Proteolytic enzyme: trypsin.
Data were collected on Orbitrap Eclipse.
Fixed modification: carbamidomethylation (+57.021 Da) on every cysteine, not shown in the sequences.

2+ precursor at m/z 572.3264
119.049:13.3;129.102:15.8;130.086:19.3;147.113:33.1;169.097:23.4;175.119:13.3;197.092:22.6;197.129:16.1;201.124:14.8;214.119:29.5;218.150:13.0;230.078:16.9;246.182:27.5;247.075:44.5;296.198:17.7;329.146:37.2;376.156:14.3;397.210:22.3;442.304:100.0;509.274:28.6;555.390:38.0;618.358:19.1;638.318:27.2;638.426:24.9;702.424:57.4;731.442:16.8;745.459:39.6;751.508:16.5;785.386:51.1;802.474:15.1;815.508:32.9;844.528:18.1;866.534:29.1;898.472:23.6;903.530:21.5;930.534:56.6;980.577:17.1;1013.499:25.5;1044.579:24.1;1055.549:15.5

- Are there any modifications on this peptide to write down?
  Yes - oxidation on M5.

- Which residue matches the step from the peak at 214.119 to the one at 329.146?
  A residue mass of 115.027, that of aspartate (D), matches the observed gap of 115.027.

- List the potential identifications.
  1. VNDLM[+15.9949]LPVVK, probability 99%

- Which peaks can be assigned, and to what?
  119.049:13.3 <none>;129.102:15.8 <y1-18>;130.086:19.3 <y1-17>;147.113:33.1 <y1>;169.097:23.4 <none>;175.119:13.3 <none>;197.092:22.6 <b2-17>;197.129:16.1 <int(PV)>;201.124:14.8 <none>;214.119:29.5 <b2>;218.150:13.0 <none>;230.078:16.9 <int(ND)>;246.182:27.5 <y2>;247.075:44.5 <none>;296.198:17.7 <int(PVV)>;329.146:37.2 <b3>;376.156:14.3 <int(DLM[+15.9949])>;397.210:22.3 <none>;442.304:100.0 <y4>;509.274:28.6 <none>;555.390:38.0 <y5>;618.358:19.1 <none>;638.318:27.2 <none>;638.426:24.9 <y6-64>;702.424:57.4 <y6>;731.442:16.8 <none>;745.459:39.6 <none>;751.508:16.5 <y7-64>;785.386:51.1 <none>;802.474:15.1 <none>;815.508:32.9 <y7>;844.528:18.1 <none>;866.534:29.1 <y8-64>;898.472:23.6 <b8>;903.530:21.5 <none>;930.534:56.6 <y8>;980.577:17.1 <y9-64>;1013.499:25.5 <none>;1044.579:24.1 <y9>;1055.549:15.5 <none>
Another precursor seems to contribute: MDLFEYQAK/2 at m/z 572.77, with y2 = 218.150; b2 = 247.075; y4 = 509.274; y5 = 638.318; y6 = 785.386; y8 = 1013.499